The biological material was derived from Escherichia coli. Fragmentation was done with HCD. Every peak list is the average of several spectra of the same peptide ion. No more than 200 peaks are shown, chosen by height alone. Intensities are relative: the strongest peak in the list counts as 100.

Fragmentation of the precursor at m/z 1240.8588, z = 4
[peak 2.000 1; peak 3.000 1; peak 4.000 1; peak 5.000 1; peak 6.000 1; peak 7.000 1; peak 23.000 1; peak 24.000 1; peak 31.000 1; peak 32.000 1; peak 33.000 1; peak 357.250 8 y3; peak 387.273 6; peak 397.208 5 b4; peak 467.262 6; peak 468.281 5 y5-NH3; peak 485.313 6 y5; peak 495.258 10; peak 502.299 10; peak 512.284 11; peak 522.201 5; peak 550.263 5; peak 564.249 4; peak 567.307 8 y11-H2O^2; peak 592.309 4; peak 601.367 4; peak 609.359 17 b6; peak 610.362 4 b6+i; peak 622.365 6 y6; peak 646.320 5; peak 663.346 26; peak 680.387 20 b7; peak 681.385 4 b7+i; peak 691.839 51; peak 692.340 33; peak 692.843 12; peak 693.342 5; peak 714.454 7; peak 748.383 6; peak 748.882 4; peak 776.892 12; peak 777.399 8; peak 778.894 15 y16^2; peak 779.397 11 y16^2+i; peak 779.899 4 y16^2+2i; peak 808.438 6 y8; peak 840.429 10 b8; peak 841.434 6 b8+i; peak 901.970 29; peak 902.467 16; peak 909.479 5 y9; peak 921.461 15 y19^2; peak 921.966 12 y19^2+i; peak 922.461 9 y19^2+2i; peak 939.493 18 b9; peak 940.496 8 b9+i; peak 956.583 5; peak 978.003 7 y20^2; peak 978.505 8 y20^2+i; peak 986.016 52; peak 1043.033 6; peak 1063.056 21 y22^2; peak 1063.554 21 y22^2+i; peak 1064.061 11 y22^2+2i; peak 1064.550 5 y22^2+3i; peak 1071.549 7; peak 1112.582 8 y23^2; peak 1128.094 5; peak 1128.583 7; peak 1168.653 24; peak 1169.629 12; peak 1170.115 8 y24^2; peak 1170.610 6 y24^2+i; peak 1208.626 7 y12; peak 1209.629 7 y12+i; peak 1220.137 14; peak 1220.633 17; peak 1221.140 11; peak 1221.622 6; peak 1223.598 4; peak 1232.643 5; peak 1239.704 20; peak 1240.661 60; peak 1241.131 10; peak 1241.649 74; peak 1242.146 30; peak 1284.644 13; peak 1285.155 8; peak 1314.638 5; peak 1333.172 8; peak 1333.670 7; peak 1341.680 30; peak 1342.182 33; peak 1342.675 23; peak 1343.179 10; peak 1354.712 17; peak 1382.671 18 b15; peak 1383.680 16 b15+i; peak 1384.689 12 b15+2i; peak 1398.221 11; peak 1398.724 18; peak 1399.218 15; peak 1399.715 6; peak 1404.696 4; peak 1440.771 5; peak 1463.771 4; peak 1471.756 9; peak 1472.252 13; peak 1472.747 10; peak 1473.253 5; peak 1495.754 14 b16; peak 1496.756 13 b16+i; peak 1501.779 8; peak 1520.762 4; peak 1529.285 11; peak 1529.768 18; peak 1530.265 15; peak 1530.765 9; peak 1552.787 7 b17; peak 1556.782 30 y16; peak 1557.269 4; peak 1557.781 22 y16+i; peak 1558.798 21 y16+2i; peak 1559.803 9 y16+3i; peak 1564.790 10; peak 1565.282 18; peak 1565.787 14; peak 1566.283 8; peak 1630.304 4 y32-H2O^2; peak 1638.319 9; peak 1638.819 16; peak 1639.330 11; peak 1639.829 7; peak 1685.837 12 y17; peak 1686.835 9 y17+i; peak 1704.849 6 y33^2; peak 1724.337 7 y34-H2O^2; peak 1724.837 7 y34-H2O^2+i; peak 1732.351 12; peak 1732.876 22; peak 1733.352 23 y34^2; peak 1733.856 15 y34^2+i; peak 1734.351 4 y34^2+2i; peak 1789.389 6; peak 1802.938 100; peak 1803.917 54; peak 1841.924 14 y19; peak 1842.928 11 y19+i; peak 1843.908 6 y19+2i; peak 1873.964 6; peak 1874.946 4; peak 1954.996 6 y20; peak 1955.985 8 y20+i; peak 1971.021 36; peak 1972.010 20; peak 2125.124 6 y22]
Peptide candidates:
  LPDAVIAC[Carbamidomethyl]VGGGSNAIGMFADFIN[Deamidated]ETDVGLIGVEPGGHGIETGEHGAPLK	0.90
Formula: C217H339N57O72S2; Matched intensity: 32%; Backbone bonds with an ion: 21 of 49; Order not shown by the fragments: L1-A4, V5-I6, G10-A15, M18-T26, G29-L30, G32-V33, P35-H38, G39-E41, G43-E44, G46-A47, P48-K50